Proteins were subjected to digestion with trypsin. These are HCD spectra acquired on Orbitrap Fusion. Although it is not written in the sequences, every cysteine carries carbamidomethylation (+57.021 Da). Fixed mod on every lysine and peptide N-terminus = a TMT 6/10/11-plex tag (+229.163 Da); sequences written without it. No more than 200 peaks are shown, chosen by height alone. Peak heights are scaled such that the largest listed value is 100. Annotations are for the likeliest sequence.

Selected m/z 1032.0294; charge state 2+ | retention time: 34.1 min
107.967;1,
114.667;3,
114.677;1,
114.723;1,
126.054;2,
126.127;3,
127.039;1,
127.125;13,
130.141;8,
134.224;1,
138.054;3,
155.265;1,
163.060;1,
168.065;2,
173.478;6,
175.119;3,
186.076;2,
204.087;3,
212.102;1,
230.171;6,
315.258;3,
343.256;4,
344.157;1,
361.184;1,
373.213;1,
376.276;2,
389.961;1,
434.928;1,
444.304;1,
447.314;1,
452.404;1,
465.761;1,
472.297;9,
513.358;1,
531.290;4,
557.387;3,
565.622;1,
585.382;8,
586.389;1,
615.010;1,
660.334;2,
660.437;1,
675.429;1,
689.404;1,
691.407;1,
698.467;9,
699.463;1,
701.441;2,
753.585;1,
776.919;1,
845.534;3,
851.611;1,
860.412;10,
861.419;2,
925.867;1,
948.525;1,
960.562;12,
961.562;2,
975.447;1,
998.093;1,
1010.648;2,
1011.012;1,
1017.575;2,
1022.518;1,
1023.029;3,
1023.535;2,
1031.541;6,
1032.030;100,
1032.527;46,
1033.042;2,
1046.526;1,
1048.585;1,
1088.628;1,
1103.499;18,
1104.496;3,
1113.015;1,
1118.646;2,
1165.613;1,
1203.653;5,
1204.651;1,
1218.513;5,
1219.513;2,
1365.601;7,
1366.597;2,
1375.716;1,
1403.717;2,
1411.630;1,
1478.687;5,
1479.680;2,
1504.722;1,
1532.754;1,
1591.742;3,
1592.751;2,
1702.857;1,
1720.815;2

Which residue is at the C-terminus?
R (arginine).

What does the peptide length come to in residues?
A total of 17 residues.

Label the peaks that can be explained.
175.119 y1 +R | 361.184 y3 +GE | 531.290 y5 +AV | 660.334 y6 +E | 860.412 y8 +AE | 975.447 y9 +D | 1103.499 y11 +GA | 1218.513 y12 +D | 1365.601 y13 +F | 1478.687 y14 +L | 1591.742 y15 +L | 1720.815 y16 +E | 343.256 b1 +L | 472.297 b2 +E | 585.382 b3 +L | 698.467 b4 +L | 845.534 b5 +F | 960.562 b6 +D | 1017.575 b7 +G | 1088.628 b8 +A | 1203.653 b9 +D | 1403.717 b11 +AE | 1532.754 b12 +E | 1702.857 b14 +AV | 344.157 y3-NH3 | 315.258 a1 | 444.304 a2 | 557.387 a3 | 1023.029 precursor-H2O^2 | 1032.030 precursor^2 | 230.171 cleaved tag | 126.127 tag reporter | 127.125 tag reporter | 130.141 tag reporter | 586.389 b3 M+1 | 861.419 y8 M+1 | 961.562 b6 M+1 | 1023.535 precursor-H2O^2 M+1 | 1032.527 precursor^2 M+1 | 1104.496 y11 M+1 | 1204.651 b9 M+1 | 1219.513 y12 M+1 | 1366.597 y13 M+1 | 1479.680 y14 M+1 | 1592.751 y15 M+1

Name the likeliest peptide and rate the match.
LELLFDGADAEEAVGER, 99%

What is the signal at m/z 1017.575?
Peak at m/z 1017.575, assigned b7: the first 7 residues (LELLFDG), charge 1+.

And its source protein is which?
Uncharacterized protein (CHLRE_01g050700v5, A0A2K3E810), residues 285 to 301.

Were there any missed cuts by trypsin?
No.